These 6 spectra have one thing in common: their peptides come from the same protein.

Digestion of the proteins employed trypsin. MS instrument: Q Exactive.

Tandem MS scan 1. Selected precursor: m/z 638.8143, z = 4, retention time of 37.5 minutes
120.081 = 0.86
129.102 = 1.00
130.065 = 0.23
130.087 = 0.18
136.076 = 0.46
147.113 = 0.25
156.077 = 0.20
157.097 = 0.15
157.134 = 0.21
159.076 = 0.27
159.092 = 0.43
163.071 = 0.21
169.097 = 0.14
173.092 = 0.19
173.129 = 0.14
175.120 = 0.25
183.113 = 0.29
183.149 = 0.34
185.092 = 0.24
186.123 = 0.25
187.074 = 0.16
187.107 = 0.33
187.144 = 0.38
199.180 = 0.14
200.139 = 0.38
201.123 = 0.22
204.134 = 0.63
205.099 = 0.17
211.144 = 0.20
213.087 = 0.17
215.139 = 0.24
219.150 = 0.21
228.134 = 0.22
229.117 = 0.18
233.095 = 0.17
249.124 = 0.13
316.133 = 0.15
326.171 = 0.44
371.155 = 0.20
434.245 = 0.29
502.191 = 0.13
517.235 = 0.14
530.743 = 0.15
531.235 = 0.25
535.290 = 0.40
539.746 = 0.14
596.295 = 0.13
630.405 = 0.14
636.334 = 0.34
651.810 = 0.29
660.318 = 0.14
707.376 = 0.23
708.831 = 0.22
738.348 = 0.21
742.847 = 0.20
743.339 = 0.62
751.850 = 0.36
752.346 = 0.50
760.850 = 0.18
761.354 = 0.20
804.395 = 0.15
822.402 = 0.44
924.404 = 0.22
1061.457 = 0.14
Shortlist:
  QVFDHWQHLQGGSPLDATTMVGK (confidence 99%)
Marked peaks: 147.11 y1, 204.13 y2, 434.25 y4, 535.29 y5, 636.33 y6, 707.38 y7, 822.40 y8, 228.13 b2, 539.75 b8(2+), 660.32 b10(2+), 760.85 b13(2+), 129.10 y1-H2O, 130.09 y1-NH3, 186.12 y2-H2O, 187.11 y2-NH3, 804.40 y8-H2O, 924.40 b7-NH3, 1061.46 b8-NH3, 530.74 b8-H2O(2+), 531.24 b8-NH3(2+), 651.81 b10-NH3(2+), 708.83 b12-NH3(2+), 751.85 b13-H2O(2+), 752.35 b13-NH3(2+), 200.14 a2, 157.10 internal-VG, 173.09 internal-AT, 183.15 internal-PL-CO, 185.09 internal-SP, 201.12 internal-LD-CO, 205.10 internal-TM-CO, 211.14 internal-PL, 229.12 internal-LD, 233.10 internal-TM, 326.17 internal-PLD, 120.08 imm. F, 159.09 imm. W, 761.35 b13(2+) isotope

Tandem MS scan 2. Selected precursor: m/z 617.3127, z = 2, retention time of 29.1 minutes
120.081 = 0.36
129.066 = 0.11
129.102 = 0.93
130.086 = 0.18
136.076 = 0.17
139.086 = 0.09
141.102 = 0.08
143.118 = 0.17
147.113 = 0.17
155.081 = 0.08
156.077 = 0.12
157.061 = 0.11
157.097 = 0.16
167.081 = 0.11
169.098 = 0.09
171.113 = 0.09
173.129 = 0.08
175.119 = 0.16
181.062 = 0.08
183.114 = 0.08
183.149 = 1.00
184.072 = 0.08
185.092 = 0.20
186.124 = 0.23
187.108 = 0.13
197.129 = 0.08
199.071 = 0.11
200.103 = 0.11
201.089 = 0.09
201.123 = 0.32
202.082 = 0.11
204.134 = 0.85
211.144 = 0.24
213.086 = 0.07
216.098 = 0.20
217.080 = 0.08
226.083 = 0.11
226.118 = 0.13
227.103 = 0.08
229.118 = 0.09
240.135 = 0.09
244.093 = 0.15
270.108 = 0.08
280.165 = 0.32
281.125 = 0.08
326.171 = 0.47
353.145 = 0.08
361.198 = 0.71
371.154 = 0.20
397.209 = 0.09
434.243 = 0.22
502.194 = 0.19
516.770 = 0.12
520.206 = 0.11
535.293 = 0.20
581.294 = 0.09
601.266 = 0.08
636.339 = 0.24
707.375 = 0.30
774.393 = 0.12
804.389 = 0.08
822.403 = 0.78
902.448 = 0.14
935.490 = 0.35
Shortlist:
  GGSPLDATTMVGK (confidence 99%)
Marked peaks: 147.11 y1, 204.13 y2, 434.24 y4, 535.29 y5, 636.34 y6, 707.38 y7, 822.40 y8, 935.49 y9, 516.77 y10(2+), 202.08 b3, 129.10 y1-H2O, 130.09 y1-NH3, 186.12 y2-H2O, 187.11 y2-NH3, 804.39 y8-H2O, 184.07 b3-H2O, 281.13 b4-H2O, 326.17 internal-PLD, 397.21 internal-PLDA

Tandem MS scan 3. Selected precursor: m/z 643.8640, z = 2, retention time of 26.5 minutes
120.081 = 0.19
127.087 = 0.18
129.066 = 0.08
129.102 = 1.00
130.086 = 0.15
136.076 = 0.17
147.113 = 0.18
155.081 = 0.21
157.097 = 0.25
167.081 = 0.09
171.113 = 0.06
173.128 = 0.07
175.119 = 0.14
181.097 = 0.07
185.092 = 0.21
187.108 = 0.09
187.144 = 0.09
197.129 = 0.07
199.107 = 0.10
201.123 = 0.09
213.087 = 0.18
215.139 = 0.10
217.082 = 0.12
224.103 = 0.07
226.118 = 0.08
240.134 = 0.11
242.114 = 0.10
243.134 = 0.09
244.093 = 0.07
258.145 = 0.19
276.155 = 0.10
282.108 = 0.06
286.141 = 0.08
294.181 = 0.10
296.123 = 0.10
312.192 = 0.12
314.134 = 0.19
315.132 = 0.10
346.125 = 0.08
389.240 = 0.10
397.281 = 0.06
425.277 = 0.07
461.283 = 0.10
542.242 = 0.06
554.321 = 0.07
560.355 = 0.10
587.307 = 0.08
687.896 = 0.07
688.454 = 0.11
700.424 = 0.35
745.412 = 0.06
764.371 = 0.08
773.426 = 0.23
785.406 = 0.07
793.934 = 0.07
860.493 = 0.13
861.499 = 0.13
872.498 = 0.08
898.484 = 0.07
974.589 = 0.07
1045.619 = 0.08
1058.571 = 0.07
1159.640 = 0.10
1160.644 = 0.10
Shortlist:
  KTDEIPTLLEK (confidence 99%)
Marked peaks: 147.11 y1, 276.16 y2, 389.24 y3, 700.42 y6, 587.31 b5, 785.41 b7, 898.48 b8, 129.10 y1-H2O, 130.09 y1-NH3, 258.15 y2-H2O

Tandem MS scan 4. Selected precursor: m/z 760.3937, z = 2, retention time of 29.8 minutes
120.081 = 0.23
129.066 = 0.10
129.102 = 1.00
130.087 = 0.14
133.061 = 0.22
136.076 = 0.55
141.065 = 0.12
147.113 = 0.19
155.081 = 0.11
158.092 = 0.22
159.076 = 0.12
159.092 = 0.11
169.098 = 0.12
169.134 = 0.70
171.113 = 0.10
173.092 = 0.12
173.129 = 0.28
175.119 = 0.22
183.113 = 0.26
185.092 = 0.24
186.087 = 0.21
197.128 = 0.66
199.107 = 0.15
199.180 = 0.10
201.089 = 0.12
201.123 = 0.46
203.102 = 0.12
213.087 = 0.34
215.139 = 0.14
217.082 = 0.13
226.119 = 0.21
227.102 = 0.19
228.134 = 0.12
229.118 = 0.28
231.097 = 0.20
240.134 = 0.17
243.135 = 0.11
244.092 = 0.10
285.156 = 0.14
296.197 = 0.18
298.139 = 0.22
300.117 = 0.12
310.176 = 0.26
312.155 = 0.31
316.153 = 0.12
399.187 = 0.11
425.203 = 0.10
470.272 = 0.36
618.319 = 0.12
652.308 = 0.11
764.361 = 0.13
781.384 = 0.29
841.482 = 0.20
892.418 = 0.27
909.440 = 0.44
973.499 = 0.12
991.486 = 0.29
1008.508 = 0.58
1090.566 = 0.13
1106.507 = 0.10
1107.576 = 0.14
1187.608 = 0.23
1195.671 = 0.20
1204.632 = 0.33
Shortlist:
  ISDPVVQYRETVN (confidence 99%)
Marked peaks: 133.06 y1, 618.32 y5, 781.38 y6, 909.44 y7, 1008.51 y8, 1107.58 y9, 1204.63 y10, 201.12 b2, 316.15 b3, 1187.61 b10, 764.36 y6-NH3, 892.42 y7-NH3, 991.49 y8-NH3, 1090.57 y9-NH3, 183.11 b2-H2O, 298.14 b3-H2O, 173.13 a2, 296.20 internal-PVV, 300.12 internal-SDP, 312.16 internal-DPV, 399.19 internal-SDPV, 136.08 imm. Y

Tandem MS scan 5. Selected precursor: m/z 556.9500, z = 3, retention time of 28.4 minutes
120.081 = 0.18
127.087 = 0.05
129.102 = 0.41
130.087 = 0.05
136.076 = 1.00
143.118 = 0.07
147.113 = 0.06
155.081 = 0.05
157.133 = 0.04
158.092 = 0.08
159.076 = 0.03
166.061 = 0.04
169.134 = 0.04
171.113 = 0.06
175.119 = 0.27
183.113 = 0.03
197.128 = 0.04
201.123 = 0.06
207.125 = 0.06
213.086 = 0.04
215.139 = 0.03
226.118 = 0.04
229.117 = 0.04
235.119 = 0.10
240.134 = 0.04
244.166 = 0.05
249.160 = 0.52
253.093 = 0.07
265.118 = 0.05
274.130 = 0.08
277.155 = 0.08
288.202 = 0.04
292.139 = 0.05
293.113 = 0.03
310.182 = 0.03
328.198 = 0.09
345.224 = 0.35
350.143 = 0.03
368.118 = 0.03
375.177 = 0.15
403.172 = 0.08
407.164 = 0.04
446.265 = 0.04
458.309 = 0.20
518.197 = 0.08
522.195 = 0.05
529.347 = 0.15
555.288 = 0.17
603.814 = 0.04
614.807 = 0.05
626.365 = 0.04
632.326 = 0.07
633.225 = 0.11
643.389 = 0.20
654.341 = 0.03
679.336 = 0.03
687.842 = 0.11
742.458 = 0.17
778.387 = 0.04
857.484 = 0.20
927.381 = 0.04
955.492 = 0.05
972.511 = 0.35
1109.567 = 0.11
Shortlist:
  LYEGPHDDVNAIGIR (confidence 99%)
Marked peaks: 175.12 y1, 288.20 y2, 345.22 y3, 458.31 y4, 529.35 y5, 643.39 y6, 742.46 y7, 857.48 y8, 972.51 y9, 1109.57 y10, 555.29 y10(2+), 603.81 y11(2+), 632.33 y12(2+), 277.16 b2, 927.38 b8, 158.09 y1-NH3, 328.20 y3-NH3, 626.37 y6-NH3, 955.49 y9-NH3, 687.84 y13-H2O(2+), 249.16 a2, 127.09 internal-GP-CO, 143.12 internal-IG-CO, 155.08 internal-GP, 171.11 internal-IG, 207.13 internal-PH-CO, 235.12 internal-PH, 253.09 internal-HD, 265.12 internal-YE-CO, 292.14 internal-GPH, 293.11 internal-YE, 350.14 internal-PHD, 368.12 internal-HDD, 407.16 internal-GPHD, 136.08 imm. Y

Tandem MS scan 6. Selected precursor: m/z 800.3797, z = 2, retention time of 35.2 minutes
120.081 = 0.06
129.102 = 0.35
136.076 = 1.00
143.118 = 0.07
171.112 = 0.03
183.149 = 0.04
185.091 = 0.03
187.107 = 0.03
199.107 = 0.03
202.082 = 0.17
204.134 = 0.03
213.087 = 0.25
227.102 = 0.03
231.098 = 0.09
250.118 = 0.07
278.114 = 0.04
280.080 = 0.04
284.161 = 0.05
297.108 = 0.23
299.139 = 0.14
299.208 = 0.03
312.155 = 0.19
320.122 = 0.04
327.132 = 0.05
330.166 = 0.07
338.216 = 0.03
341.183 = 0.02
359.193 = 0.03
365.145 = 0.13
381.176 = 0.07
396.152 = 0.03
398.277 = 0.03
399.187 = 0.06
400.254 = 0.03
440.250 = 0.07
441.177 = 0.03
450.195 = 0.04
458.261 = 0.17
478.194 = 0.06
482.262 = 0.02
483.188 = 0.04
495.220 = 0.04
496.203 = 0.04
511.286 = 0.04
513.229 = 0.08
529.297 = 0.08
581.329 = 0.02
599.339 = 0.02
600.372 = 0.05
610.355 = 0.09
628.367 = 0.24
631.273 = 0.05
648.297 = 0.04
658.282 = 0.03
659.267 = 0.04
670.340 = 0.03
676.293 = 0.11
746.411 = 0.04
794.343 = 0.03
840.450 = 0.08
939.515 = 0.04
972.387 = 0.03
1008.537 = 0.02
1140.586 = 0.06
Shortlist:
  GIKTEVPDVSNYYD (confidence 99%)
Marked peaks: 297.11 y2, 972.39 y8, 171.11 b2, 299.21 b3, 400.25 b4, 529.30 b5, 628.37 b6, 840.45 b8, 939.52 b9, 1140.59 b11, 511.29 b5-H2O, 610.36 b6-H2O, 1008.54 b10-H2O, 143.12 a2, 600.37 a6, 312.16 internal-VPD, 330.17 internal-TEV, 341.18 internal-KTE-H2O, 359.19 internal-KTE, 365.15 internal-SNY, 399.19 internal-PDVS, 441.18 internal-NYY, 458.26 internal-KTEV, 513.23 internal-PDVSN, 676.29 internal-PDVSNY, 136.08 imm. Y

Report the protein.
Elongation factor 2 (AA0117_g10212, A0A177DKK1, Alternaria alternata).

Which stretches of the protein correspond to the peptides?
KTDEIPTLLEK (292-302), LYEGPHDDVNAIGIR (356-370), ISDPVVQYRETVN (556-568), QVFDHWQHLQGGSPLDATTMVGK (796-818), GGSPLDATTMVGK (806-818), GIKTEVPDVSNYYD (828-841).

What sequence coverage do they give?
Coverage 9% (76/843 residues).